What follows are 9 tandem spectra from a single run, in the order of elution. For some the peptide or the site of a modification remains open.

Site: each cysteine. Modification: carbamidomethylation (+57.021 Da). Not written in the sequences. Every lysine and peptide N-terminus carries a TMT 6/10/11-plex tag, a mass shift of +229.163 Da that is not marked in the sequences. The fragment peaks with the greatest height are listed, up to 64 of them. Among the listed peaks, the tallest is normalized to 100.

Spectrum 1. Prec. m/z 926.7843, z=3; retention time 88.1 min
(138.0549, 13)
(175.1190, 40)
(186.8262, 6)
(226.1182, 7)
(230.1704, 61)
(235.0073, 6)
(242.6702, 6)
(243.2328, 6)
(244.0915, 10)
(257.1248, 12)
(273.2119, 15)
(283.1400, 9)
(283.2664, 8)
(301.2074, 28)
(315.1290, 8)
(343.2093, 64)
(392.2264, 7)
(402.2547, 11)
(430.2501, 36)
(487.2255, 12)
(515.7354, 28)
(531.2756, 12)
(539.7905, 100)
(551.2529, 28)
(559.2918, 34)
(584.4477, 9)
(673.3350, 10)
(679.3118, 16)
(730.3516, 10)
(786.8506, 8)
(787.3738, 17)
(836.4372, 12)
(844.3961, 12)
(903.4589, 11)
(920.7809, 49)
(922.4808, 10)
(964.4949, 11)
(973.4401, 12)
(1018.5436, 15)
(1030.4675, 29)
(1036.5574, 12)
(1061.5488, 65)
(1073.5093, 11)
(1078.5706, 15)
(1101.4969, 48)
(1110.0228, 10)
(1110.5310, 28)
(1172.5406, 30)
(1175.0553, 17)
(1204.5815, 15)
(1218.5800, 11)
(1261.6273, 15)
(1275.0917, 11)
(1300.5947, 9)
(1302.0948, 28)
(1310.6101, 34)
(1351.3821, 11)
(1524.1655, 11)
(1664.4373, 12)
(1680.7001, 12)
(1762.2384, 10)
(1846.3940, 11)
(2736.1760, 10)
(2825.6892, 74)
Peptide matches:
* AEEGGGGGEGAAQGAAAEPGAGPAREPAR via the M+1 peak (almost certain, 99%)
Explained intensity: 64%
Bond coverage: 15 of 28
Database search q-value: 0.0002
Precursor neutral mass: 2777.331 Da (M+1 peak)
Peak annotations:
175.12  y1
343.21  y3
1078.57  y11
539.79  y11^2
1110.02  y26^2
301.21  b1
430.25  b2
559.29  b3
673.34  b5
730.35  b6
787.37  b7
844.40  b8
973.44  b9
1030.47  b10
1101.50  b11
1172.54  b12
1300.59  b13
836.44  y8-NH3
964.49  y10-NH3
1061.55  y11-NH3
531.28  y11-NH3^2
1261.63  y13-NH3
273.21  a1
402.25  a2
1073.51  a11
920.78  parent-NH3^3
226.12  internal PGA
244.09  internal EGG
257.12  internal AQG
283.14  internal PGAG
315.13  internal GEGA
230.17  cleaved tag
1110.53  y26^2 isotope

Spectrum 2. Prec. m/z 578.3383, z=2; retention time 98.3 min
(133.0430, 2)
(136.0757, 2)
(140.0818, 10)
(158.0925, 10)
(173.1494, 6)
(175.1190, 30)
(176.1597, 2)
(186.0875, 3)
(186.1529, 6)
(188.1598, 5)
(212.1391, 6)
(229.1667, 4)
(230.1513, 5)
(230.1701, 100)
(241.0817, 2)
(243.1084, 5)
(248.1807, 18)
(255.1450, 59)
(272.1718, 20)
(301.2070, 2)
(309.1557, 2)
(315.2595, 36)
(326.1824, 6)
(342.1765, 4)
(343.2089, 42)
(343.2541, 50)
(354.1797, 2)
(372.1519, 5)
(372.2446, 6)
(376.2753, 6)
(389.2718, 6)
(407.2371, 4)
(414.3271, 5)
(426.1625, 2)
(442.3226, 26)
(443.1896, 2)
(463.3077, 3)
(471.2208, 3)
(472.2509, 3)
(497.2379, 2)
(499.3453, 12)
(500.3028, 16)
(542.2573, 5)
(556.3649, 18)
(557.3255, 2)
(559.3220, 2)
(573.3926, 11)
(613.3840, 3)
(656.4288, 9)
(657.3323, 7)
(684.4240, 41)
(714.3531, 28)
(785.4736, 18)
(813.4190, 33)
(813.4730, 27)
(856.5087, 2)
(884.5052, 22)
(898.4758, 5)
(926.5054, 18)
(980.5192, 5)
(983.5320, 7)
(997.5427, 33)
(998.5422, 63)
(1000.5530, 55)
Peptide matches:
* IVGGQEAPR (almost certain, 99%)
Explained intensity: 65%
Bond coverage: 8 of 8
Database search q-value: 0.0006
Precursor neutral mass: 1154.662 Da
Peak annotations:
175.12  y1
272.17  y2
343.21  y3
472.25  y4
657.33  y6
714.35  y7
813.42  y8
343.25  b1
442.32  b2
499.35  b3
556.36  b4
684.42  b5
813.47  b6
884.51  b7
158.09  y1-NH3
255.15  y2-NH3
326.18  y3-NH3
315.26  a1
414.33  a2
656.43  a5
785.47  a6
856.51  a7
186.09  internal GQ
243.11  internal GGQ
342.18  internal VGGQ
372.15  internal GGQE
230.17  cleaved tag

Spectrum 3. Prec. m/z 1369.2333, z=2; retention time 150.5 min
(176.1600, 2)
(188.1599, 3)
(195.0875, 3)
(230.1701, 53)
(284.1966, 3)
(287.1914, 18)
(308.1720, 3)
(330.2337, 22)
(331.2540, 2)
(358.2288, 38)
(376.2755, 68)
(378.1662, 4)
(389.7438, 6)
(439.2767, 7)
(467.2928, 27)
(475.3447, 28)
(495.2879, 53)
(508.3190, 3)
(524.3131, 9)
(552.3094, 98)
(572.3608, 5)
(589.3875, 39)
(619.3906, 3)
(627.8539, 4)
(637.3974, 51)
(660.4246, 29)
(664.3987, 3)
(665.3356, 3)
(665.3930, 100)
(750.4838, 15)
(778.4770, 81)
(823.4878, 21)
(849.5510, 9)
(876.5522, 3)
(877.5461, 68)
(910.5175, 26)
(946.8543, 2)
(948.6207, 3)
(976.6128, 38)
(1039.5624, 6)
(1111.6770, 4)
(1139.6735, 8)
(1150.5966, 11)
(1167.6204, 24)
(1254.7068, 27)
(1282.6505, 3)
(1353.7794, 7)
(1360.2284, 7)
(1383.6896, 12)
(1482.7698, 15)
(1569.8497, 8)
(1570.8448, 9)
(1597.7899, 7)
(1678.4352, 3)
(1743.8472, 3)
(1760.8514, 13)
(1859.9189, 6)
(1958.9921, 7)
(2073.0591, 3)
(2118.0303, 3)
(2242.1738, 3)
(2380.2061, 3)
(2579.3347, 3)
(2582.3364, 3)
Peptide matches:
* GAHGIIVVYDVTDQESYANVK via the M+1 peak (almost certain, 99%)
Explained intensity: 95%
Bond coverage: 20 of 20
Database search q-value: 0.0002
Precursor neutral mass: 2736.452 Da (M+1 peak)
Peak annotations:
376.28  y1
475.34  y2
589.39  y3
660.42  y4
823.49  y5
910.52  y6
1039.56  y7
1167.62  y8
1282.65  y9
1383.69  y10
1482.77  y11
1597.79  y12
1760.85  y13
1859.92  y14
1958.99  y15
2242.17  y18
287.19  b1
358.23  b2
495.29  b3
552.31  b4
665.39  b5
778.48  b6
877.55  b7
976.61  b8
1139.67  b9
1254.71  b10
627.85  b10^2
1353.78  b11
1569.85  b13
572.36  y3-NH3
1150.60  y8-NH3
330.23  a2
467.29  a3
524.31  a4
637.40  a5
750.48  a6
849.55  a7
948.62  a8
1111.68  a9
1360.23  parent-NH3^2
195.09  internal HG
284.20  internal GII
308.17  internal HGI
378.17  internal VYD
230.17  cleaved tag
1570.84  b13 isotope

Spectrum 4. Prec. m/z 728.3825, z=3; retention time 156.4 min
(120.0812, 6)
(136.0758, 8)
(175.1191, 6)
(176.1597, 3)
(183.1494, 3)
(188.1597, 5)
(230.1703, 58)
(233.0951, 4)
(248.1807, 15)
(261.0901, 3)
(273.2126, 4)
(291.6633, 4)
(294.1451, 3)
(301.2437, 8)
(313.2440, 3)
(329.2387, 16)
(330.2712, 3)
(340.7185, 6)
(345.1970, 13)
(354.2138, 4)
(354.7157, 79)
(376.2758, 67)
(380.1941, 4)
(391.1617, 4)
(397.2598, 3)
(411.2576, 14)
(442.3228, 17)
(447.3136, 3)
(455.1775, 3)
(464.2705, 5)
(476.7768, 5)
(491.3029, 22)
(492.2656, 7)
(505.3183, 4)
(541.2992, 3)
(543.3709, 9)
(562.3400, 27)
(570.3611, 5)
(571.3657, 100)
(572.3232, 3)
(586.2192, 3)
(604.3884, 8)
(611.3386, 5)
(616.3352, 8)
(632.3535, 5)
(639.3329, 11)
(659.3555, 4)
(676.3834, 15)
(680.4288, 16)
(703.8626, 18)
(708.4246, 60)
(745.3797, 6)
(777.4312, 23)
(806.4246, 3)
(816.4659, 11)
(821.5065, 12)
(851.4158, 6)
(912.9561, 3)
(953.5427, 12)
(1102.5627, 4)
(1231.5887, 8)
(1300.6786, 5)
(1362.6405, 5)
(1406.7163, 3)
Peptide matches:
* VIEHIMED(-h2o)LDTNADK (about even, 45%)
* VIEHIMEDLD(-h2o)TNADK (about even, 45%)
Too few site-determining ions to place the modification firmly.
Precursor neutral mass: 2182.126 Da
Peak annotations for the leading candidate:
376.28  y1
491.30  y2
562.34  y3
676.38  y4
777.43  y5
1102.56  y8
1362.64  y10
329.24  b1
442.32  b2
571.37  b3
708.42  b4
354.72  b4^2
821.51  b5
411.26  b5^2
476.78  b6^2
541.30  b7^2
1406.72  b10
703.86  b10^2
659.36  y4-NH3
745.38  b11-H2O^2
301.24  a1
543.37  a3
680.43  a4
233.10  internal ME-CO
261.09  internal ME
380.19  internal IEH
455.18  internal ED(-h2o)LD
230.17  cleaved tag

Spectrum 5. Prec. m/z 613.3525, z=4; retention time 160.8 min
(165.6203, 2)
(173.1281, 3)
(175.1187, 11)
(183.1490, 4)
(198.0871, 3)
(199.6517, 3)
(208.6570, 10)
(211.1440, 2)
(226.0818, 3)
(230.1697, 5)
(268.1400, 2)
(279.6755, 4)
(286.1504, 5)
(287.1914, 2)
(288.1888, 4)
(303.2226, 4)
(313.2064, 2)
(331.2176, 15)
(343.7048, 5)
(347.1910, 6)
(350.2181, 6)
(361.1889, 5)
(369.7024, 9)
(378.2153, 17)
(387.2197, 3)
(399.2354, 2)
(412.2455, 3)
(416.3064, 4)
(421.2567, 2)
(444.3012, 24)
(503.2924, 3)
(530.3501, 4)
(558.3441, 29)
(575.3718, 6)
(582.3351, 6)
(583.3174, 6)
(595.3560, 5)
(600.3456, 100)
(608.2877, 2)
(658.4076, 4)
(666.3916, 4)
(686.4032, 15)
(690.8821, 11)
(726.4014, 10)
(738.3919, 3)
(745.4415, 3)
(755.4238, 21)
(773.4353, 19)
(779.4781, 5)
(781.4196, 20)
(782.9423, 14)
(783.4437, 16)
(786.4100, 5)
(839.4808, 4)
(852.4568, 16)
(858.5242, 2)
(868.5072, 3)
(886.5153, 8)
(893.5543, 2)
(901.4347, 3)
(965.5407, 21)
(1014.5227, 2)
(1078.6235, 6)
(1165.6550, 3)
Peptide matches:
* TINQSLLAPLRLDADPSLQR (almost certain, 99%)
Explained intensity: 67%
Bond coverage: 14 of 19
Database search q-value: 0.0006
Precursor neutral mass: 2449.381 Da
Peak annotations:
175.12  y1
503.29  y4
600.35  y5
786.41  y7
901.43  y8
1014.52  y9
690.88  y12^2
726.40  y13^2
782.94  y14^2
839.48  y15^2
331.22  b1
444.30  b2
558.34  b3
686.40  b4
773.44  b5
886.52  b6
286.15  y2-NH3
399.24  y3-NH3
582.34  y5-H2O
583.32  y5-NH3
755.42  b5-H2O
303.22  a1
416.31  a2
530.35  a3
658.41  a4
745.44  a5
858.52  a6
183.15  internal PL-CO
211.14  internal PL
595.36  internal PLRLD
666.39  internal PLRLDA
230.17  cleaved tag
783.44  y14^2 isotope

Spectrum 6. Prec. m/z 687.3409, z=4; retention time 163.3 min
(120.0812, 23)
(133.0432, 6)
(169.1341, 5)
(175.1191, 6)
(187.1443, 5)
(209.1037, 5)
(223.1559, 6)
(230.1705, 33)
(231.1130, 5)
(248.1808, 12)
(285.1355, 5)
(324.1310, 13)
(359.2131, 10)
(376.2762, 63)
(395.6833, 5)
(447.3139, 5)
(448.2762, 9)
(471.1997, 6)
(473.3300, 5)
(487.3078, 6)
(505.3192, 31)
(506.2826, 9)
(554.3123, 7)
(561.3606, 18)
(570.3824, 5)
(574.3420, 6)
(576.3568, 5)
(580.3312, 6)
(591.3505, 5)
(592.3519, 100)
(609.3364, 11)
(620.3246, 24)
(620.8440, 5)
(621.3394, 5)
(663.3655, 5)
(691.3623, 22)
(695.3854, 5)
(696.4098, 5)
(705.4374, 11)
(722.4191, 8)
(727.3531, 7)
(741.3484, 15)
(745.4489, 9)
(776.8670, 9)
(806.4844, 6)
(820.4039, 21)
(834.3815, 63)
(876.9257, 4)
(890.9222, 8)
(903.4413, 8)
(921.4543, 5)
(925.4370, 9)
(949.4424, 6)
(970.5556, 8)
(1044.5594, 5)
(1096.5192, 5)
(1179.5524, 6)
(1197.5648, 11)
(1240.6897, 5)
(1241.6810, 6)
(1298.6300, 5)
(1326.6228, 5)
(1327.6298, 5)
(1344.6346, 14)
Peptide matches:
* EFNAETFT(fo)FHADICTLSEK (more likely than not, 70%)
* EFNAET(fo)FTFHADICTLSEK (less likely, 15%)
* another sequence or form (less likely, 15%)
Too few site-determining ions to place the modification firmly.
Precursor neutral mass: 2745.334 Da
Peak annotations for the leading candidate:
376.28  y1
505.32  y2
592.35  y3
705.44  y4
806.48  y5
359.21  b1
506.28  b2
620.32  b3
691.36  b4
820.40  b5
921.45  b6
1197.56  b8
1344.63  b9
741.35  b10^2
776.87  b11^2
834.38  b12^2
890.92  b13^2
487.31  y2-H2O
574.34  y3-H2O
903.44  b6-H2O
1179.55  b8-H2O
1326.62  b9-H2O
663.37  a4
209.10  internal HA
285.14  internal FH
324.13  internal HAD
471.20  internal FHAD
120.08  immonium F
133.04  immonium C(cam)
230.17  cleaved tag
1327.63  b9-H2O isotope

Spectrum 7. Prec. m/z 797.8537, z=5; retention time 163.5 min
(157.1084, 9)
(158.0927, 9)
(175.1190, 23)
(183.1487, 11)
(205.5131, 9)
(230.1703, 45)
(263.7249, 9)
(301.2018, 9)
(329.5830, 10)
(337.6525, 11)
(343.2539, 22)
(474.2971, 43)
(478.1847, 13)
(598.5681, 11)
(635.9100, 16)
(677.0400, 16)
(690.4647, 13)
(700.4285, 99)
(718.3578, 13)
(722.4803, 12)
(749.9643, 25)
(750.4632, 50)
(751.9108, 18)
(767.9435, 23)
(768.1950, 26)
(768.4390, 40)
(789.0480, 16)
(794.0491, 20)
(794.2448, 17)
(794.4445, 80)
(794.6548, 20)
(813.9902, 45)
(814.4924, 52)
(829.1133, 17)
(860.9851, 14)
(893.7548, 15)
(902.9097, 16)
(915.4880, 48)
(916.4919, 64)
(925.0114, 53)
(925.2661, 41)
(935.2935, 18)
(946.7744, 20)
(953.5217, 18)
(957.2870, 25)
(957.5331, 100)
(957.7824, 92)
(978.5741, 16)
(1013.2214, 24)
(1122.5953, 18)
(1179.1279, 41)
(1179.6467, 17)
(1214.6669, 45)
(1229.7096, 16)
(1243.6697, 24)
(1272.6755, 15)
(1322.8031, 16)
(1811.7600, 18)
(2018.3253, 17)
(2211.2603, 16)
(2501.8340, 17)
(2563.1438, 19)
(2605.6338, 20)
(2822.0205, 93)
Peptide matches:
* LFTTVRPLIEVQLSEEQIRNKDEEIQQLR via the M+2 peak (highly likely, 90%)
Explained intensity: 44%
Bond coverage: 10 of 28
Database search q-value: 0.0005
Precursor neutral mass: 3984.232 Da (M+2 peak)
Peak annotations:
175.12  y1
915.49  y7
1122.60  y16^2
1179.13  y17^2
829.11  y18^3
343.25  b1
474.30  b6^2
635.91  b9^2
700.43  b10^2
749.96  b11^2
813.99  b12^2
978.57  b15^2
157.11  y1-H2O
158.09  y1-NH3
768.44  y6-H2O
794.05  parent-NH3^5
230.17  cleaved tag
750.46  b11^2 isotope
794.24  parent-NH3^5 isotope
794.44  parent-NH3^5 2nd isotope
814.49  b12^2 isotope
916.49  y7 isotope

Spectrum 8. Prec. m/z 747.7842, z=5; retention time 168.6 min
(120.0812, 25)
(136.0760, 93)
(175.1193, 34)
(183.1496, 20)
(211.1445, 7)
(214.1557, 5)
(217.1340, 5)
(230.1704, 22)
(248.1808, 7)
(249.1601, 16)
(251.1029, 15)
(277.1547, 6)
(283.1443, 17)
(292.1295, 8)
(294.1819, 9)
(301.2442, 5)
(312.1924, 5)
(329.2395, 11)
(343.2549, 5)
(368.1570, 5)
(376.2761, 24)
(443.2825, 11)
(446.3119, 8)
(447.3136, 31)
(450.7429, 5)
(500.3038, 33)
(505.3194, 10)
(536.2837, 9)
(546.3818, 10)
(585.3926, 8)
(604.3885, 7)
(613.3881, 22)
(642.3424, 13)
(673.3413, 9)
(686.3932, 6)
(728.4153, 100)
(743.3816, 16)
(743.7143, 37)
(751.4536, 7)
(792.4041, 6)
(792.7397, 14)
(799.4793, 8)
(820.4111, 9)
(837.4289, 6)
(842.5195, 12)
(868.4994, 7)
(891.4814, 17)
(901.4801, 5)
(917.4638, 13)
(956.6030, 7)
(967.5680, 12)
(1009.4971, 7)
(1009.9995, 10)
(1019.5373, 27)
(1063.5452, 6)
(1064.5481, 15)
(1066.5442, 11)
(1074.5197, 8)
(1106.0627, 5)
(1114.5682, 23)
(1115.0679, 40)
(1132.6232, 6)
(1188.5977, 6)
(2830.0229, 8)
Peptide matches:
* VNGIDYQLYFPITQDREQLM(ox)FPFHFVDR via the M+1 peak (more likely than not, 75%)
* VNGIDYQLYFP(ox)ITQDREQLMFPFHFVDR via the M+1 peak (less likely, 10%)
Too few site-determining ions to place the modification firmly.
Precursor neutral mass: 3733.885 Da (M+1 peak)
Peak annotations for the leading candidate:
175.12  y1
536.28  y4
673.34  y5
820.41  y6
917.46  y7
329.24  b1
443.28  b2
500.30  b3
613.39  b4
728.42  b5
891.48  b6
1019.54  b7
1132.62  b8
301.24  a1
585.39  a4
183.15  internal PI-CO
211.14  internal PI
249.16  internal LY-CO
277.15  internal LY
292.13  internal YQ
294.18  internal PIT-H2O
312.19  internal PIT
120.08  immonium F
136.08  immonium Y
230.17  cleaved tag

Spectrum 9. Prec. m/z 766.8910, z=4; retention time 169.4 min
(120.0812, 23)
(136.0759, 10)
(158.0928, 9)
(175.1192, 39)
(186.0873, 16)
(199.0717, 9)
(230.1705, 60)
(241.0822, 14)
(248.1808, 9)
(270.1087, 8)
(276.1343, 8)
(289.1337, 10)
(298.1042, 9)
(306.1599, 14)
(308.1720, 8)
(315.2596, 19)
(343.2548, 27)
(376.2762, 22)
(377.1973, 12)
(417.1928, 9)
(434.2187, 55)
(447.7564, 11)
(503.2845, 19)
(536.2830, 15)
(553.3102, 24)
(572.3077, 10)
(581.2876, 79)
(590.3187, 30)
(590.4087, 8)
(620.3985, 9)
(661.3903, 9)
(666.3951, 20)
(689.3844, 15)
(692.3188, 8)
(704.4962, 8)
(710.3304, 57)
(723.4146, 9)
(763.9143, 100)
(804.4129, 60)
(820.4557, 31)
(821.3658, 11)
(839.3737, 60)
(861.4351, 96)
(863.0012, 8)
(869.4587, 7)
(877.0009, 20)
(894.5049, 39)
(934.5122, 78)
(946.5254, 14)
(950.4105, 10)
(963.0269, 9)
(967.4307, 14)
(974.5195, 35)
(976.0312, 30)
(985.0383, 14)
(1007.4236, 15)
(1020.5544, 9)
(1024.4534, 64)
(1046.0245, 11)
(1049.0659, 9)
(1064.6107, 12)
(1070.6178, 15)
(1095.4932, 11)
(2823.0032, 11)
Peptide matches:
* ICSVDGIPARLDILDTAGQEEFGAMR via the M+1 peak (almost certain, 99%)
Explained intensity: 83%
Bond coverage: 21 of 25
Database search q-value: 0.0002
Precursor neutral mass: 3063.535 Da (M+1 peak)
Peak annotations:
175.12  y1
306.16  y2
377.20  y3
434.22  y4
581.29  y5
710.33  y6
839.37  y7
967.43  y8
1024.45  y9
1095.49  y10
343.25  b1
503.28  b2
590.32  b3
689.38  b4
804.41  b5
861.44  b6
974.52  b7
763.91  b12^2
820.46  b13^2
877.00  b14^2
934.51  b15^2
985.04  b16^2
1020.55  b17^2
1049.07  b18^2
158.09  y1-NH3
289.13  y2-NH3
417.19  y4-NH3
692.32  y6-H2O
821.37  y7-H2O
950.41  y8-NH3
1007.42  y9-NH3
572.31  b3-H2O
976.03  b16-H2O^2
315.26  a1
661.39  a4
946.53  a7
186.09  internal GQ
276.13  internal FGA
553.31  internal PARLD
666.40  internal PARLDI
120.08  immonium F
230.17  cleaved tag

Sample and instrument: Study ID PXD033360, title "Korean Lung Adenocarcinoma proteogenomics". Sampled organism(s): Homo sapiens. Recorded for this sample: material: lung tissue; clinical group: never-smoker lung adenocarcinoma without EGFR or ALK alteration; extract: tryptic peptides, high-pH reversed-phase fraction, global proteome; fraction: 15. Enzyme: trypsin. Fragmentation: HCD; instrument: Q Exactive.